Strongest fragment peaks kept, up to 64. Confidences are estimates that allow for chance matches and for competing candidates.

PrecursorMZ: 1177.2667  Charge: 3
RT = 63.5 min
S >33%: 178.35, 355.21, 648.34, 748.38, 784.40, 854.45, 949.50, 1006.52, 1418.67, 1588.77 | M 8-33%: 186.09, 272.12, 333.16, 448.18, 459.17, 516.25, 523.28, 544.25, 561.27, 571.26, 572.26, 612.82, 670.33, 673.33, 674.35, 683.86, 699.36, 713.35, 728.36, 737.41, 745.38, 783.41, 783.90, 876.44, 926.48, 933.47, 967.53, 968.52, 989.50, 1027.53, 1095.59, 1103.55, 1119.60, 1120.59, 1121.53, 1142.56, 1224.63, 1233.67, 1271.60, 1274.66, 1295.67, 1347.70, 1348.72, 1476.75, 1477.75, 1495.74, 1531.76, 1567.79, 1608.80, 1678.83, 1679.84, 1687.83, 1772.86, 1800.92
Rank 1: FQSHAVLALQEAAEAYLVGLFEDTNLC[+57.0215]AIHAK (99%)
Elemental formula: C159H245N41O48S | Matched intensity: 48%
Peak labels: 272.12 = int. EAA | 355.21 = y3 | 571.26 = b5 | 612.82 = b11^2 | 648.34 = b12^2 | 670.33 = b6 | 683.86 = b13^2 | 699.36 = y6 | 748.38 = b14^2 | 783.41 = b7 | 783.90 = b15^2 | 854.45 = b8 | 926.48 = y8 | 967.53 = b9 | 1027.53 = y9 | 1095.59 = b10 | 1142.56 = y10 | 1224.63 = b11 | 1271.60 = y11 | 1295.67 = b12 | 1418.67 = y12 | 1477.75 = b14-18 | 1495.74 = b14 | 1531.76 = y13 | 1588.77 = y14 | 1687.83 = y15 | 1800.92 = y16
Probably mixed in: NAFDLLAMEDLIGPDTLNYVK [z=2] - 186.09 = b2 | 333.16 = b3 | 448.18 = b4 | 523.28 = y4 | 561.27 = b5 | 674.35 = b6 | 949.50 = y8 | 1006.52 = y9 | 1119.60 = y10 | 1347.70 = y12 | 1476.75 = y13 | 1678.83 = y15

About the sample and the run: Organism of origin: Arabidopsis thaliana. Conditions of this sample: material: whole seedlings; time: 11 days old. Proteins were cut into peptides with trypsin. Instrument: Orbitrap Fusion Lumos (fragmentation by HCD).